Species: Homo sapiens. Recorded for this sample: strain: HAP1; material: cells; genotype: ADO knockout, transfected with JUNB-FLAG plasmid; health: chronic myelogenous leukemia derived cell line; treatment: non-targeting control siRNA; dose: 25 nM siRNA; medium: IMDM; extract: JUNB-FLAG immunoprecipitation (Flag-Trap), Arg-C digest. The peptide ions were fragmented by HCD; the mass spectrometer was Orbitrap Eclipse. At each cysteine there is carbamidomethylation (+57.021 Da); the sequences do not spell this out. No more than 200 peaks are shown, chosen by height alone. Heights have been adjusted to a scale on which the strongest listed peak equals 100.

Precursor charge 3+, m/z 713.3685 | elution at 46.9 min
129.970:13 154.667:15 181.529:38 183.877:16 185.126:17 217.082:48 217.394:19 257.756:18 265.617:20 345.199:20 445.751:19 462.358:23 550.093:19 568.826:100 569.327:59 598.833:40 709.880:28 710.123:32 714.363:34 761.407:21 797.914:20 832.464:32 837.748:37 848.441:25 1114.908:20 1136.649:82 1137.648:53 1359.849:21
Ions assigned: 1136.649 y11, 568.826 y11²⁺, 217.082 b2 +SE, 569.327 y11²⁺ M+1, 1137.648 y11 M+1
Top candidate: SEVCGGDLALPPVPKEAVSGR, uncertain, 60%
Measured neutral mass: 2137.084 Da